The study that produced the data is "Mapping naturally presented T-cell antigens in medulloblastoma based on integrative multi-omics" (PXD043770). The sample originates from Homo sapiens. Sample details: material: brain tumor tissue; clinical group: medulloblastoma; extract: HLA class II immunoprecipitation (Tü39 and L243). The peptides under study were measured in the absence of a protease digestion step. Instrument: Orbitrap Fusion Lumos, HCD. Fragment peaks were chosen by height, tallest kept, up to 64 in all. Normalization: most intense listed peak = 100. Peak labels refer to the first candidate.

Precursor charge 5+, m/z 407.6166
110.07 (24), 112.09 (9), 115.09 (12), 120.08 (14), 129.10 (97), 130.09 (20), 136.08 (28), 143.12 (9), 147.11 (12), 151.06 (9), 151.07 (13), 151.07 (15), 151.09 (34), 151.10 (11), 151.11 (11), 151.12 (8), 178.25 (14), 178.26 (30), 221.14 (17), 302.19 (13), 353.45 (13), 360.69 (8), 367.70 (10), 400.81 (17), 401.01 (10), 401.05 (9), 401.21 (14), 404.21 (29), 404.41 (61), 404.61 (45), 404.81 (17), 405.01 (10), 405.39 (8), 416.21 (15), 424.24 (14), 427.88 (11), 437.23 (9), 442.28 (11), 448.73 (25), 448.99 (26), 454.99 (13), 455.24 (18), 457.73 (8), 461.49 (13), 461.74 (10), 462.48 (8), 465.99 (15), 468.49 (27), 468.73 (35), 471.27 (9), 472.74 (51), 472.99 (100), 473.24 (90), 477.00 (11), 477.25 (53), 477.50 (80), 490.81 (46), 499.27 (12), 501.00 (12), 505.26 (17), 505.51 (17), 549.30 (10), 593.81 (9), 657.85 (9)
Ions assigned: y1+ = 147.11 | b3++ = 221.14 | b6++ = 416.21 | b9+++ = 427.88 | y1-H2O+ = 129.10 | y1-NH3+ = 130.09 | y4-NH3+ = 471.27 | y9-NH3++ = 593.81 | y10-NH3++ = 657.85 | b3-NH3+ = 424.24 | precursor-NH3^5 = 404.21 | imm(H) = 110.07 | imm(R-NH3) = 112.09 | imm(Y) = 136.08 | precursor-NH3^5 iso1 = 404.41 | precursor-NH3^5 iso2 = 404.61 | precursor-NH3^5 iso3 = 404.81
Best hit: RQRMMQMYRHKRANK (90%)
Modifications: none
Calculated monoisotopic mass: 2033.0458 Da
Protein match: SURP and G-patch domain-containing protein 2 (SUGP2, Q8IX01)
Protein positions: 1068-1082
Protein's organism: Homo sapiens
Precursor neutral mass: 2033.047 Da
Residues whose order the peaks leave open: R1-R3, M4-Q6, M7-R9, H10-N14